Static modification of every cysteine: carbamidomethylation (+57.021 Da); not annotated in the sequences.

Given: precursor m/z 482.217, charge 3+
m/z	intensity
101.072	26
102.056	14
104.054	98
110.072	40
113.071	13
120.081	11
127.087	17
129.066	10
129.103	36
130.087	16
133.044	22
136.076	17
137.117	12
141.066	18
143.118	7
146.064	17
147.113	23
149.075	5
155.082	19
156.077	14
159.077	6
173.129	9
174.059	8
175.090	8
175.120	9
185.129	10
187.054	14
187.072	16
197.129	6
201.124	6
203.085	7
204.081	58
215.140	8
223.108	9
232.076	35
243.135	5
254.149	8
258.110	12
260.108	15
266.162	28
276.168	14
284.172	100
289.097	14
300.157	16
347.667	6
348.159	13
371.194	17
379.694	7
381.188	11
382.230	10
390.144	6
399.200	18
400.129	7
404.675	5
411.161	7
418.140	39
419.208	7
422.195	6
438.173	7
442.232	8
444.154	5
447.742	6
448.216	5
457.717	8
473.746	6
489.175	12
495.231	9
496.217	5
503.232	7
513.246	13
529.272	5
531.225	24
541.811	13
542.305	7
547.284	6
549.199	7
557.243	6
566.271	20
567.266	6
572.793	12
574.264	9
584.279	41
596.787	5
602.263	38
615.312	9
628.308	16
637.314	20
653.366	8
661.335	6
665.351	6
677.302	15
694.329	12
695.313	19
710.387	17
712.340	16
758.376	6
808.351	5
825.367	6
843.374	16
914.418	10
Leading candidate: CAGEIAMQANN(+0.98)HK, probability 0.90; alternatively CAGEIAMQAN(+0.98)NHK, probability 0.05
Molecular formula: C57H93N19O21S2; Theoretical neutral mass: 1443.6235 Da; Bonds covered: 11 of 12; Organism: Homo sapiens; Neutral mass: 1443.629 Da; Residues whose order the peaks leave open: C1-A2
Fragment assignments, assuming the first:
y1	147.11
y2	284.17
y3	399.20
y4	513.25
y5	584.28
y6	712.34
y7	843.37
y7 2+	422.20
y8	914.42
y8 2+	457.72
b2	232.08
b3	289.10
b4	418.14
b5	531.23
b6	602.26
y1-H2O	129.10
y1-NH3	130.09
y2-H2O	266.16
y3-H2O	381.19
y4-H2O	495.23
y4-NH3	496.22
y6-NH3	695.31
y6-NH3 2+	348.16
b4-H2O	400.13
a1	133.04
a2	204.08
a4	390.14
a5	503.23
a6	574.26
int. AG	129.07
int. GE-CO	159.08
int. AM-CO	175.09
int. IA	185.13
int. GE	187.07
int. AM	203.09
int. EI-CO	215.14
int. EI	243.14
int. AGE	258.11
int. MQ	260.11
int. GEI	300.16
int. AGEI	371.19
int. ANN(+0.98)H	438.17
imm(Q)	101.07
imm(E)	102.06
imm(M)	104.05
imm(H)	110.07

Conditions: The biological material was derived from Homo sapiens. Protein cleavage by trypsin. Peptide fragmentation: HCD.